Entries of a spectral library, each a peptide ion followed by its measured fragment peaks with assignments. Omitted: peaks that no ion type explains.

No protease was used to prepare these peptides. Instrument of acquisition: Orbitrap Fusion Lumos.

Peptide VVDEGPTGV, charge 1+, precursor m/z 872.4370
171.149; 17% = a2
175.107; 6% = y2
199.143; 15% = b2
238.117; 15% = int(GPT-18)
256.128; 42% = int(GPT)
258.144; 10% = y3-18
276.154; 22% = y3
302.097; 33% = int(DEG)
313.150; 16% = int(GPTG)
314.170; 26% = b3
344.144; 8% = int(VDE)
355.196; 24% = y4-18
373.207; 100% = y4
401.166; 10% = int(VDEG)
412.217; 23% = y5-18
430.228; 48% = y5
656.287; 10% = y7-18
737.345; 7% = b8-18
854.416; 15% = precursor-18
ID confidence: confident, 99%